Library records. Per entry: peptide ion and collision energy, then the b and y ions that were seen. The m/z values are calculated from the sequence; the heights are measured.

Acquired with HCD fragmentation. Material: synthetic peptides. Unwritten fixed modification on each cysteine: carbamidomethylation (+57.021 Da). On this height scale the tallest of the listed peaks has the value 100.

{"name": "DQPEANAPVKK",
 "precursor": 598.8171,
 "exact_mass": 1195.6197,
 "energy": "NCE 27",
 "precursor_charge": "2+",
 "msms": [[147.113, 2, "y1"], [244.093, 31, "b2"], [275.208, 1, "y2"], [470.188, 1, "b4"], [471.329, 4, "y4"], [477.274, 100, "y9++"], [541.304, 5, "y10++"], [542.366, 2, "y5"], [656.409, 3, "y6"], [726.305, 2, "b7"], [727.446, 6, "y7"], [856.489, 3, "y8"], [953.541, 60, "y9"]]}

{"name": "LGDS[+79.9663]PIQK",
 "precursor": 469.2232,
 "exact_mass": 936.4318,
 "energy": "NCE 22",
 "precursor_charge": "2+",
 "msms": [[147.113, 28, "y1"], [171.113, 23, "b2"], [275.171, 11, "y2"], [286.140, 10, "b3"], [384.170, 5, "y6++"], [412.681, 7, "y7++"], [453.138, 7, "b4"], [485.308, 30, "y4"], [652.307, 13, "y5"], [663.275, 7, "b6"], [767.333, 32, "y6"], [791.333, 8, "b7"], [824.355, 100, "y7"]]}

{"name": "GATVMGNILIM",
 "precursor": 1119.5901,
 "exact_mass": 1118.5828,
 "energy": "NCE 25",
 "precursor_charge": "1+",
 "msms": [[263.142, 3, "y2"], [329.182, 9, "b4"], [376.226, 3, "y3"], [460.222, 9, "b5"], [631.287, 20, "b7"], [660.375, 4, "y6"], [744.371, 100, "b8"], [791.415, 11, "y7"], [857.455, 79, "b9"], [970.539, 67, "b10"]]}

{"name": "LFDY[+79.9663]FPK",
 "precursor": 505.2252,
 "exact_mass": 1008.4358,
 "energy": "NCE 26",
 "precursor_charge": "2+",
 "msms": [[147.113, 1, "y1"], [244.166, 13, "y2"], [261.160, 15, "b2"], [376.187, 2, "b3"], [391.234, 4, "y3"], [448.683, 13, "y6++"], [619.216, 2, "b4"], [634.264, 13, "y4"], [749.291, 100, "y5"], [766.285, 1, "b5"], [896.359, 55, "y6"]]}